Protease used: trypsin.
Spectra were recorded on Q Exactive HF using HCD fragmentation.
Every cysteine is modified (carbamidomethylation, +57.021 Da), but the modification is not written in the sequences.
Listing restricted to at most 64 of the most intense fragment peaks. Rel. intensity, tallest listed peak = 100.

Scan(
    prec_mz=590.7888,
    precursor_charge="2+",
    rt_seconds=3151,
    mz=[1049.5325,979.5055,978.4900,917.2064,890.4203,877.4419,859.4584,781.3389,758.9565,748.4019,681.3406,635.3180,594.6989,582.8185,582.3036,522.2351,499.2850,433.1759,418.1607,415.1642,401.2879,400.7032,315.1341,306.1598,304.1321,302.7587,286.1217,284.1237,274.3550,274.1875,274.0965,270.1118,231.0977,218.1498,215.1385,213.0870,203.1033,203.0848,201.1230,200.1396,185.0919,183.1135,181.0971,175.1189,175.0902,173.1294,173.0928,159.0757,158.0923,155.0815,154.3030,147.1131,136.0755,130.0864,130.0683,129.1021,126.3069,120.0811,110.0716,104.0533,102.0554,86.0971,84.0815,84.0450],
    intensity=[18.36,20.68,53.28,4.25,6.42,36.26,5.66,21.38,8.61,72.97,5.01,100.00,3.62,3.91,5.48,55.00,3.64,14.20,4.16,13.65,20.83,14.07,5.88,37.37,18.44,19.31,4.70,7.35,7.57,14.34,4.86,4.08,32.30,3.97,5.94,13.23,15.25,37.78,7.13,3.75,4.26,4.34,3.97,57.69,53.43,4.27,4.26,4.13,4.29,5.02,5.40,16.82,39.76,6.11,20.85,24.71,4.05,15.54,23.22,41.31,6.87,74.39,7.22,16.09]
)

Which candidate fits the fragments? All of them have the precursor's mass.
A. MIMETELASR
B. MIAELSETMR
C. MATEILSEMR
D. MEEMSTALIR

Final answer: C, MATEILSEMR.

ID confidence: near certain
Peaks accounted for: 84.0450 [Imm-E-H2O] | 86.0971 [Imm-L/I] | 102.0554 [Imm-E] | 104.0533 [Imm-M] | 155.0815 [internal AT-H2O] | 158.0923 [y1-NH3] | 173.0928 [internal AT] | 173.1294 [internal LS-CO] | 175.0902 [a2] | 175.1189 [y1] | 183.1135 [internal LS-H2O] | 201.1230 [internal LS] | 203.0848 [b2] | 203.1033 [internal TE-CO] | 213.0870 [internal TE-H2O] | 231.0977 [internal TE] | 286.1217 [b3-H2O] | 304.1321 [b3] | 306.1598 [y2] | 415.1642 [b4-H2O] | 433.1759 [b4] | 522.2351 [y4] | 635.3180 [y5] | 748.4019 [y6] | 877.4419 [y7] | 978.4900 [y8] | 1049.5325 [y9]